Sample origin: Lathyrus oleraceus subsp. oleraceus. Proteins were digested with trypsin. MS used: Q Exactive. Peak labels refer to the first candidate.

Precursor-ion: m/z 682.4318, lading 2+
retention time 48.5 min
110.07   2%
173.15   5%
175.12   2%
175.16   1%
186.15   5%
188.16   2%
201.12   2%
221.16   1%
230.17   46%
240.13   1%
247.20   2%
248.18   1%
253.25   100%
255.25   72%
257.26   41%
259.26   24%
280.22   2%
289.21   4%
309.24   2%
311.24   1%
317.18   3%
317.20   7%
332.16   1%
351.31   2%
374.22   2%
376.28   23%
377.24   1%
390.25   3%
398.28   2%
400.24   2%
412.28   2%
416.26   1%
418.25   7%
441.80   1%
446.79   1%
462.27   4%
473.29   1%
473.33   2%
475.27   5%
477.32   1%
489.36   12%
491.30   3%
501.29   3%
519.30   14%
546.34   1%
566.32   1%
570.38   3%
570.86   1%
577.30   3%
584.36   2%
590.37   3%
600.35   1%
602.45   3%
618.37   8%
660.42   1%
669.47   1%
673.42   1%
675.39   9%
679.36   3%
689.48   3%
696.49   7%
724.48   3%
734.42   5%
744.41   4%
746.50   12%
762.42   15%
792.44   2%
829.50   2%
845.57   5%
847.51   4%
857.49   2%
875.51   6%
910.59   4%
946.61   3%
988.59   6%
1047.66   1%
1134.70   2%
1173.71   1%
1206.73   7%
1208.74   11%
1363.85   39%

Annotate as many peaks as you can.
mz,ion
230.17,intact tag
289.21,a1
317.20,b1
376.28,y1
390.25,a2
400.24,b2-H2O
418.25,b2
489.36,y2
491.30,a3
501.29,b3-H2O
519.30,b3
590.37,a4
600.35,b4-H2O
602.45,y3
618.37,b4
673.42,precursor-H2O^2
675.39,b5
689.48,y4
734.42,a6
744.41,b6-H2O
746.50,y5
762.42,b6
845.57,y6
847.51,a7
857.49,b7-H2O
875.51,b7
946.61,y7
988.59,b8
1047.66,y8
1363.85,precursor

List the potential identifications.
(tmt)-STTVGSILK(tmt)
Assignment confidence: very strong, 99%

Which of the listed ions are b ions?
b1, b2, b3, b4, b5, b6, b7 and b8.

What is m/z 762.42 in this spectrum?
m/z 762.42 is due to b6, that is, the first 6 residues (STTVGS), charge 1+.

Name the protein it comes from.
SNF1- protein kinase regulatory subunit gamma-1-like (KIW84_023623, A0A9D5BC72, Pisum sativum), residues 208 to 216 (other genes whose proteins hold it: 3).

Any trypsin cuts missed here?
No.